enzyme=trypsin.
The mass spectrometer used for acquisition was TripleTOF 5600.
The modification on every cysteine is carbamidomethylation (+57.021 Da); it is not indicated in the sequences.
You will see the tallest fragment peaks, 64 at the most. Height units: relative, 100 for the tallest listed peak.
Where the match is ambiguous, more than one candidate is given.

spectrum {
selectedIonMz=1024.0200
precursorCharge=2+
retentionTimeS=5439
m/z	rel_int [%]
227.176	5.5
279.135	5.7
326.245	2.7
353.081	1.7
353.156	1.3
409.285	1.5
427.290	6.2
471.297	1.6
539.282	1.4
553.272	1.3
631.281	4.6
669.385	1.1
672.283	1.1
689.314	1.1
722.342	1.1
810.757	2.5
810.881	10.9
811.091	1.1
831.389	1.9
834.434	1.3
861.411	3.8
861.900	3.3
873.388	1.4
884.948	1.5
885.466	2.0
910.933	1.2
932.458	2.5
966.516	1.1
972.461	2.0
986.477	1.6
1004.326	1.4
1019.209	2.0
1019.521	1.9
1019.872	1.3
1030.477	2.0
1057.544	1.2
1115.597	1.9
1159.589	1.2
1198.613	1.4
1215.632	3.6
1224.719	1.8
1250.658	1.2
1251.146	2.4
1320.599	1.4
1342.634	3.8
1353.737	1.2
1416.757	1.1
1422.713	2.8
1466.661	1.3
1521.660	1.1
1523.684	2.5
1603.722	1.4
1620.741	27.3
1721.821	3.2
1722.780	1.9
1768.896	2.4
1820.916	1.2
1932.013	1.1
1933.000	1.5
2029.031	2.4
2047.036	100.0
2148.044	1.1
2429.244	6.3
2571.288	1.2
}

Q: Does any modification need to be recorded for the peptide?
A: Modifications to report: none.

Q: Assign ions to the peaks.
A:
- 227.176: b2
- 279.135: y2
- 326.245: b3
- 353.156: int(HNT)
- 409.285: b4-H2O
- 427.290: b4
- 631.281: y5
- 810.881: y14 2+
- 831.389: y7
- 834.434: b15 2+
- 861.411: y15 2+
- 884.948: b16 2+
- 910.933: y16 2+
- 932.458: y8
- 1115.597: b10
- 1159.589: y10
- 1198.613: b11-H2O
- 1416.757: b13
- 1466.661: y12
- 1523.684: y13
- 1603.722: y14-NH3
- 1620.741: y14
- 1721.821: y15
- 1768.896: b16
- 2047.036: parent

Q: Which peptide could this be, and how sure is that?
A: ILVTPGFCNLTTVHNTPY
Estimated confidence: high

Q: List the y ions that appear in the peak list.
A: y2, y5, y7, y8, y10, y12, y13, y14, y15 and y16.

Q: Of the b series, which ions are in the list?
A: b2, b3, b4, b10, b13, b15 and b16.

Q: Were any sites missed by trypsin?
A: No site was missed.